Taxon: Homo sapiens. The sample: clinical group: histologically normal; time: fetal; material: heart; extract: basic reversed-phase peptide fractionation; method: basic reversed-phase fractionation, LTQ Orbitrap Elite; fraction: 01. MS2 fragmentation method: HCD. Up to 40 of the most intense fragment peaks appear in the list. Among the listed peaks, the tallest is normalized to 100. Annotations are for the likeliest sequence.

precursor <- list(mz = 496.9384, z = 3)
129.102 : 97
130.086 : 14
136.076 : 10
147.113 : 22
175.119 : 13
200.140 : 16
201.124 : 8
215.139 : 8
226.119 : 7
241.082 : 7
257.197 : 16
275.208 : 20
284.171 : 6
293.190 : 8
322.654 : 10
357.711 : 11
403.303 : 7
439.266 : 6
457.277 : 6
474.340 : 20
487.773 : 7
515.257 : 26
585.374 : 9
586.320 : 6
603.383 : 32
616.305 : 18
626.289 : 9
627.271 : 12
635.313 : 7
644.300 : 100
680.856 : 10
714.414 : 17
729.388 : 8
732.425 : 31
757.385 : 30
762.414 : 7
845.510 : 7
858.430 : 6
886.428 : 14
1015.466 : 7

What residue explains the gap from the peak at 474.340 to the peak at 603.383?
A gap of 129.043 fits glutamate (E), residue mass 129.043.

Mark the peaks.
147.113 y1
275.208 y2
403.303 y3
474.340 y4
603.383 y5
732.425 y6
845.510 y7
515.257 b4
644.300 b5
322.654 b5^2+
757.385 b6
886.428 b7
1015.466 b8
129.102 y1-18
130.086 y1-17
257.197 y2-18
585.374 y5-18
293.190 y5-18^2+
714.414 y6-18
357.711 y6-18^2+
626.289 b5-18
627.271 b5-17
616.305 a5
729.388 a6
858.430 a7
200.140 int(AK)
457.277 int(EAKK)

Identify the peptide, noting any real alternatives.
{"QRTEELEEAKKK": 0.99}

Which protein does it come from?
Myosin-2 (MYH2, Q9UKX2), residues 1387 to 1398; number of other genes with the same peptide: 8.

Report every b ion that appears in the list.
b4, b5, b6, b7 and b8.